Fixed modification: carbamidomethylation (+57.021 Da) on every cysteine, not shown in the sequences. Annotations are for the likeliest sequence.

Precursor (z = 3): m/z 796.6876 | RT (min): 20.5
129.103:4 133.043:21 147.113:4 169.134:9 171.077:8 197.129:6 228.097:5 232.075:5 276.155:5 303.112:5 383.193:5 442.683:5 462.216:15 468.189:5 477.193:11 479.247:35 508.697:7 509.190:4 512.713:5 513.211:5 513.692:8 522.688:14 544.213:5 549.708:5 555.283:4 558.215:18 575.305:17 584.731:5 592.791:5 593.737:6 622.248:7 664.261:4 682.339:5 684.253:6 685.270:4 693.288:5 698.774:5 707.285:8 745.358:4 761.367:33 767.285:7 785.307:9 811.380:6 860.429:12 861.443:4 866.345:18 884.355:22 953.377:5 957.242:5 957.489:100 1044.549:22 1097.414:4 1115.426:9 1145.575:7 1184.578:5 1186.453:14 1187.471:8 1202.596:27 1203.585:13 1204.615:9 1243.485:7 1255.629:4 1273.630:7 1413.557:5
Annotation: [(147.11, "y1"), (276.16, "y2"), (462.22, "y4"), (575.31, "y5"), (761.37, "y7"), (860.43, "y8"), (957.49, "y9"), (479.25, "y9²⁺"), (1145.58, "y11"), (1202.60, "y12"), (1273.63, "y13"), (684.25, "b5"), (884.36, "b7"), (442.68, "b7²⁺"), (1115.43, "b9"), (558.22, "b9²⁺"), (1186.45, "b10"), (593.74, "b10²⁺"), (1243.49, "b11"), (622.25, "b11²⁺"), (129.10, "y1-H2O"), (1184.58, "y12-H2O"), (592.79, "y12-H2O²⁺"), (1255.63, "y13-H2O"), (767.29, "b6-H2O"), (866.35, "b7-H2O"), (513.69, "b8-H2O²⁺"), (1097.41, "b9-H2O"), (549.71, "b9-NH3²⁺"), (584.73, "b10-H2O²⁺"), (664.26, "b12-NH3²⁺"), (1413.56, "b13-H2O"), (707.29, "b13-H2O²⁺"), (169.13, "internal-PV-CO"), (197.13, "internal-PV"), (232.08, "internal-CA"), (303.11, "internal-CAA"), (383.19, "internal-PVGE"), (133.04, "imm(C(cam))")]
First choice: [+43.0058]-EMEHNTVCAAGTSPVGEIGEEK [0.45]
Observed mass: 2387.041 Da

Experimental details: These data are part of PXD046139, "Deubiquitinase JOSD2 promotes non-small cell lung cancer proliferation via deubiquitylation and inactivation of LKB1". The biological material was derived from Homo sapiens. The study asks how the deubiquitinase JOSD2 promotes non-small cell lung cancer growth, and it identifies LKB1 as a substrate whose kinase activity JOSD2 suppresses. Sample details: material: cell lysate affinity pull-down. Digested with trypsin. Fragmentation by HCD; spectra measured on Q Exactive Plus.